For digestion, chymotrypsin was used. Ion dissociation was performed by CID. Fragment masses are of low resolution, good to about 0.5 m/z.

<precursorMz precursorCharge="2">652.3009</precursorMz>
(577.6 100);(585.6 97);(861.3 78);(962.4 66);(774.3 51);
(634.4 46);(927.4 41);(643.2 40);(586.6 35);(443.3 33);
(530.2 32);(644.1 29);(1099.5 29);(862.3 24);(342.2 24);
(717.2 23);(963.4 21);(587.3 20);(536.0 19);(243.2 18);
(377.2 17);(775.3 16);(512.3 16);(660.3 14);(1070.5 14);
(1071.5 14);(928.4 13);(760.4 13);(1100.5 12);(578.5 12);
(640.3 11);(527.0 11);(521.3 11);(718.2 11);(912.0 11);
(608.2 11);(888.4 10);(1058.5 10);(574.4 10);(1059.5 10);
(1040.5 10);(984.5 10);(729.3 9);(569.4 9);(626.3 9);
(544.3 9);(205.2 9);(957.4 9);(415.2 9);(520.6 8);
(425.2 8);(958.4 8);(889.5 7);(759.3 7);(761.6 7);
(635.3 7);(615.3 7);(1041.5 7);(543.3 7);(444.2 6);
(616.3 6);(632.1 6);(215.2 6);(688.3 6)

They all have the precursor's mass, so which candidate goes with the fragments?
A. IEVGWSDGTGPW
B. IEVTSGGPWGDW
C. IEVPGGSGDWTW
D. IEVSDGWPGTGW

Option B, IEVTSGGPWGDW.

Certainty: 99%
Interpreted peaks:
mz,ion
205.2,y1
215.2,a2
243.2,b2
342.2,b3
377.2,y3
415.2,a4
425.2,b4-H2O
443.3,b4
444.2,b4 iso1
512.3,b5-H2O
530.2,b5
626.3,b7-H2O
643.2,prec-H2O^2
660.3,y5
717.2,y6
718.2,y6 iso1
774.3,y7
775.3,y7 iso1
861.3,y8
862.3,y8 iso1
927.4,b9
928.4,b9 iso1
962.4,y9
963.4,y9 iso1
984.5,b10
1099.5,b11
1100.5,b11 iso1